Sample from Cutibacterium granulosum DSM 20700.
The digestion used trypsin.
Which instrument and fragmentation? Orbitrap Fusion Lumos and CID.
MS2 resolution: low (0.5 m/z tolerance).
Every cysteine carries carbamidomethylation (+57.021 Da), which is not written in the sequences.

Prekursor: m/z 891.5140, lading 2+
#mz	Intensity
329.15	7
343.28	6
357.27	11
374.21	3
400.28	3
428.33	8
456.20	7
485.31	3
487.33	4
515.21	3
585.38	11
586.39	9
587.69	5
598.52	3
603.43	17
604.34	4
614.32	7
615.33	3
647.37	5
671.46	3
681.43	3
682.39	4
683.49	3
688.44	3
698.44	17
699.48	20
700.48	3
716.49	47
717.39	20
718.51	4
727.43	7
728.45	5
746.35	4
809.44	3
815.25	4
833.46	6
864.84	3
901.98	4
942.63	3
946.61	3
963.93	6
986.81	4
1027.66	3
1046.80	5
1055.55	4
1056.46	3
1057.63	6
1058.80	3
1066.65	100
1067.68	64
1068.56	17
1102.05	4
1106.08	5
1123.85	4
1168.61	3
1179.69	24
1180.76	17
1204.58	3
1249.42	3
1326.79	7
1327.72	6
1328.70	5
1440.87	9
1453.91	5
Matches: {"TQLLFIPELIDVAGPR": "very strong"}
Molecular formula: C83H136N20O23; Cleavages seen: 10 of 15
Identified fragments: 329.15 is y3, 400.28 is y4, 614.32 is y6, 727.43 is y7, 485.31 is y9^2, 1066.65 is y10, 1179.69 is y11, 1326.79 is y12, 343.28 is b3, 456.20 is b4, 603.43 is b5, 716.49 is b6, 942.63 is b8, 1055.55 is b9, 1168.61 is b10, 1453.91 is b13, 585.38 is b5-H2O, 698.44 is b6-H2O, 699.48 is b6-NH3, 428.33 is a4, 688.44 is a6, 1027.66 is a9, 604.34 is b5 isotope, 615.33 is y6 isotope, 700.48 is b6-NH3 isotope, 717.39 is b6 isotope, 1056.46 is b9 isotope, 1067.68 is y10 isotope, 1180.76 is y11 isotope, 1327.72 is y12 isotope